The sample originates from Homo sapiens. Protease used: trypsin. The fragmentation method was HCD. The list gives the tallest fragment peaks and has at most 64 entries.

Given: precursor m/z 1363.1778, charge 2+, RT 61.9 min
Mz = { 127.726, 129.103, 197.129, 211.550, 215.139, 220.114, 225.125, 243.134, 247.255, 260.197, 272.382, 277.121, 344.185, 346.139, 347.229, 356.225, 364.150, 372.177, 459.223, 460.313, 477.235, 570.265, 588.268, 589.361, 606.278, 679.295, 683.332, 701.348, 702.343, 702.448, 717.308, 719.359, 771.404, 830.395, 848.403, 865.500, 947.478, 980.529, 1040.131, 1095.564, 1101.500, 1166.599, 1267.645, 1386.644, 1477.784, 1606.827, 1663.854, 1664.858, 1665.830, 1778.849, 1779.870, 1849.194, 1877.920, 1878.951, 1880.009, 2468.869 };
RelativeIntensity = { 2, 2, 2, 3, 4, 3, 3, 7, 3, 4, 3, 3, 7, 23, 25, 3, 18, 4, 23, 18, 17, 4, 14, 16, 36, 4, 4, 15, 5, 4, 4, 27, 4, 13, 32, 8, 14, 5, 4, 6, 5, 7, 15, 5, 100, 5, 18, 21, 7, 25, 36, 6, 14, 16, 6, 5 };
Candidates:
- DFTLELEVDGEPITADDYLELSLK [confident, 99%]
Explained intensity: 81%
Protein match: Guanylate-binding protein 2 (GBP2, P32456)
Protein positions: 182-205
Protein's organism: Homo sapiens
Residues whose order the peaks leave open: D1-T3, P12-I13, L23-K24
What each peak is:
1477.784  y13
606.278  b5
848.403  b7
719.359  b6
1778.849  y16
347.229  y3
459.223  b4-H2O
346.139  b3-H2O
1664.858  y15 iso1
1663.854  y15
364.150  b3
460.313  y4
477.235  b4
589.361  y5
701.348  b6-H2O
1267.645  y11
947.478  b8
588.268  b5-H2O
1877.920  y17
830.395  b7-H2O
865.500  y7
243.134  internal LE
1166.599  y10
344.185  internal TLE
1095.564  y9
1606.827  y14
980.529  y8
1101.500  b10-H2O
215.139  internal TL
260.197  y2
702.448  y6
372.177  internal ELE
225.125  internal LE-H2O
197.129  internal TL-H2O
129.103  y1-H2O